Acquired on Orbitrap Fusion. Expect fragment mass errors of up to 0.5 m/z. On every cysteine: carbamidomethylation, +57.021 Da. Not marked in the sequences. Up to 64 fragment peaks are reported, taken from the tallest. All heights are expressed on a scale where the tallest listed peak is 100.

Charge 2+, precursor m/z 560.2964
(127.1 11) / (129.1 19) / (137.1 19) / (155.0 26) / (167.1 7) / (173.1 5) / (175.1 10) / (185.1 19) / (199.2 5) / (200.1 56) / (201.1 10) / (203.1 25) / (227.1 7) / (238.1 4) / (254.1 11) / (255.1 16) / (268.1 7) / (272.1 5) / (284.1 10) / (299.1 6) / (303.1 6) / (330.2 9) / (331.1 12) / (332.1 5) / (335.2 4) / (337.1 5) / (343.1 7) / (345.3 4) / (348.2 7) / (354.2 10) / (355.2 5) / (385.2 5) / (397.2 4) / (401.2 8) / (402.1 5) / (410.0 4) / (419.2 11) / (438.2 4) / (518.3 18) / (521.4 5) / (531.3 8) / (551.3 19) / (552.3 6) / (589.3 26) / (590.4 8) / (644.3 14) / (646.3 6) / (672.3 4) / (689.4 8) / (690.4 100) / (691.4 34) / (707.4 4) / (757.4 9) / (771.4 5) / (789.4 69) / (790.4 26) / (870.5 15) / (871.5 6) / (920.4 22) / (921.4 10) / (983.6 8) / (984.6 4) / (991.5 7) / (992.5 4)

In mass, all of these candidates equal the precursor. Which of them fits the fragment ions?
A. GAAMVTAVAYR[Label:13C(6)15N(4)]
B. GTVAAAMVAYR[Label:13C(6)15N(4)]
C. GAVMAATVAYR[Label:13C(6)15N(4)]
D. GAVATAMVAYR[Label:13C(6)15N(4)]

Choice A (GAAMVTAVAYR[Label:13C(6)15N(4)]). Count the b and y ions that match: 14 for A, 4 for B, 8 for C and 7 for D.

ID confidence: firm, 99%
Labelled peaks: 185.1 is y1 | 348.2 is y2 | 419.2 is y3 | 518.3 is y4 | 589.3 is y5 | 690.4 is y6 | 789.4 is y7 | 920.4 is y8 | 991.5 is y9 | 129.1 is b2 | 200.1 is b3 | 331.1 is b4 | 531.3 is b6 | 167.1 is y1-H2O | 330.2 is y2-H2O | 401.2 is y3-H2O | 672.3 is y6-H2O | 771.4 is y7-H2O | 303.1 is a4 | 551.3 is p-H2O++ | 590.4 is y5 isotope | 691.4 is y6 isotope | 790.4 is y7 isotope | 921.4 is y8 isotope | 992.5 is y9 isotope